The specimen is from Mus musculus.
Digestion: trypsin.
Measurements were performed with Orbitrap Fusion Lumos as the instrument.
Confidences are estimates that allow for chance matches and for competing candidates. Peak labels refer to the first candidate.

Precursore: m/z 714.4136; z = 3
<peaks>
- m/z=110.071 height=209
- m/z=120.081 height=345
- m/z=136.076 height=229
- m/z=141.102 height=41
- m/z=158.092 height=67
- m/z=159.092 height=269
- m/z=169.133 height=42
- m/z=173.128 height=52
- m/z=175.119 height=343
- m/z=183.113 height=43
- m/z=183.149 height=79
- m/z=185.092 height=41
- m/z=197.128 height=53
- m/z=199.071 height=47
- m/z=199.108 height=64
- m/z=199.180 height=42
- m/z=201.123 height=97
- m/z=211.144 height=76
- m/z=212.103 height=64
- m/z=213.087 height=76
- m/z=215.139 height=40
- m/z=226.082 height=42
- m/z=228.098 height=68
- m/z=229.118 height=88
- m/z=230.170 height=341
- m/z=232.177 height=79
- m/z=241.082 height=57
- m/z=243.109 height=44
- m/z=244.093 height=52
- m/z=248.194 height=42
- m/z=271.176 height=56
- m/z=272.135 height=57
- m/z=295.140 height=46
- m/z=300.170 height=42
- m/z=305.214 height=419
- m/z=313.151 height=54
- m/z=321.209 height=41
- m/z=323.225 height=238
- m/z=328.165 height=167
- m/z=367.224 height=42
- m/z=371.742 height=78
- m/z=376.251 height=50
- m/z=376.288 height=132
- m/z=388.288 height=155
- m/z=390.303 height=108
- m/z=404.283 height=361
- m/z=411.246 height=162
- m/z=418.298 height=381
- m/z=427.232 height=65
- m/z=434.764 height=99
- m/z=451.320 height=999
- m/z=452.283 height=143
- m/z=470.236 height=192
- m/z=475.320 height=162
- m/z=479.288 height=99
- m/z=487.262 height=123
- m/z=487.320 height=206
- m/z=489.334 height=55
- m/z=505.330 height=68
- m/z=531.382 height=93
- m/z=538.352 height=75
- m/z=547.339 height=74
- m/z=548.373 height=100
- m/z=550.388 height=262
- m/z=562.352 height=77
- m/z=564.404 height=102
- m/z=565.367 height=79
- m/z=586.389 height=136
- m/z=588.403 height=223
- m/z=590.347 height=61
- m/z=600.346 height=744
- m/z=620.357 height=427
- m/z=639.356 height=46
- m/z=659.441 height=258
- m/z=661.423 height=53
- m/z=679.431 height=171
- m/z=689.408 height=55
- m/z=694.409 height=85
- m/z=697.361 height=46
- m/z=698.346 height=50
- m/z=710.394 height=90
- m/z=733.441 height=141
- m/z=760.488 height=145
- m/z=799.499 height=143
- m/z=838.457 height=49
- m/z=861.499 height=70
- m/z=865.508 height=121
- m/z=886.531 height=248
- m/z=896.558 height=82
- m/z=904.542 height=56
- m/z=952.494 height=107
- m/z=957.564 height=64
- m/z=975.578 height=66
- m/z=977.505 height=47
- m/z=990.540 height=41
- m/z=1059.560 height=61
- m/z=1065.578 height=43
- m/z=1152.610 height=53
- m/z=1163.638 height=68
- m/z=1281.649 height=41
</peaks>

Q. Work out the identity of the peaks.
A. 451.320 [y1 +K(tmtpro)], 550.388 [y2 +V], 679.431 [y3 +E], 865.508 [y4 +W], 404.283 [b1 +(tmtpro)-V], 475.320 [b2 +A], 588.403 [b3 +L], 659.441 [b4 +A], 760.488 [b5 +T], 904.542 [b7 +GS], 975.578 [b8 +A], 1163.638 [b10 +MG], 661.423 [y3-H2O], 799.499 [b6-H2O], 886.531 [b7-H2O], 957.564 [b8-H2O], 376.288 [a1], 159.092 [immonium W], 305.214 [intact tag]

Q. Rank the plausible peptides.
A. (tmtpro)-VALATGSAMGLWEVK(tmtpro) - 0.99

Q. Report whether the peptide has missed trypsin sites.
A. Zero.

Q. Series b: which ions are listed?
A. b1, b2, b3, b4, b5, b7, b8 and b10.